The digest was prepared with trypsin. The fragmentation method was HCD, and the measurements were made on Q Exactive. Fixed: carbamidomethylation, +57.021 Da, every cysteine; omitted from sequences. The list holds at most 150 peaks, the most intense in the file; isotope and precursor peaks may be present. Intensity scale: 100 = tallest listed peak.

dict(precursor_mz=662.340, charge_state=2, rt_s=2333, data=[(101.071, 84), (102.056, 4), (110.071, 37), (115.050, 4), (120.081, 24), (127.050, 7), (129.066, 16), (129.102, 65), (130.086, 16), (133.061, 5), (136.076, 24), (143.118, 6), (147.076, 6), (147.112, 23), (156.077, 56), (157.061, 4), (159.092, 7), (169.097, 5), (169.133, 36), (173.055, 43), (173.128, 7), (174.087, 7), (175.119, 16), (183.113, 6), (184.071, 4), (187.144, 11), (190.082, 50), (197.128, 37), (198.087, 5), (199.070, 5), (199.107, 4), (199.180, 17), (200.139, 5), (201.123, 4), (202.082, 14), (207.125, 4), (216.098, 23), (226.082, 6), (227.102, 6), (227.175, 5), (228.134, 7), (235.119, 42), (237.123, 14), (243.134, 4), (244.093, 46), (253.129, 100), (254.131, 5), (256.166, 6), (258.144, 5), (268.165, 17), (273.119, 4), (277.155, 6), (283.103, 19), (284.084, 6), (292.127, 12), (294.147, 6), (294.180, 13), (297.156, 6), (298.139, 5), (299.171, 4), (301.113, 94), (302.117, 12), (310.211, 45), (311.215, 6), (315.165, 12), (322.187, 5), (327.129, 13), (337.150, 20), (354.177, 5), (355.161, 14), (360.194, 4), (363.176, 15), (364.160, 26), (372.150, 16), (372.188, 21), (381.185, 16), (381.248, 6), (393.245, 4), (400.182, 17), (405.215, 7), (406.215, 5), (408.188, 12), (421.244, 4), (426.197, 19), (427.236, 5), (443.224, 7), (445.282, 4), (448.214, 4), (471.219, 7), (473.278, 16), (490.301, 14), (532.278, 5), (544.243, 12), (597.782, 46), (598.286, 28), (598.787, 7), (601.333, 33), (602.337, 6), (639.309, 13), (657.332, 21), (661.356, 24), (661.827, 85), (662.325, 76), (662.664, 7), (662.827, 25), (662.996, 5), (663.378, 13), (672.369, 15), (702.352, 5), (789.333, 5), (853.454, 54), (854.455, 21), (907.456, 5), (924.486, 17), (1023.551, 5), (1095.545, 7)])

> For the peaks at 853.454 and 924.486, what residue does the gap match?
gap=71.032; residue=alanine (A); residue mass=71.037

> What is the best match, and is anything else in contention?
GDQVAPVLYQPH (confidence 99%)

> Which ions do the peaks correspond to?
ion	m/z
Q immonium	101.071
H immonium	110.071
Y immonium	136.076
y1+	156.077
b2+	173.055
y2-H2O+	235.119
y2+	253.129
y2+ M+1	254.131
int(VAP)	268.165
a3+	273.119
b3-H2O+	283.103
b3-NH3+	284.084
int(QVA)	299.171
b3+	301.113
b3+ M+1	302.117
int(PVL)	310.211
int(PVL) M+1	311.215
y3-H2O+	363.176
y3-NH3+	364.160
a4+	372.188
y3+	381.185
int(APVL)	381.248
b4+	400.182
int(LYQ)	405.215
y7++	427.236
a5+	443.224
b5+	471.219
int(PVLY)	473.278
y4+	544.243
int(PVLYQ)	601.333
int(PVLYQ) M+1	602.337
y5+	657.332
y7+	853.454
y7+ M+1	854.455
y8-NH3+	907.456
y8+	924.486
y9+	1023.551

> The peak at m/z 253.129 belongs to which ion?
At m/z 253.129: y2+, corresponding to the last 2 residues (PH), charge 1+.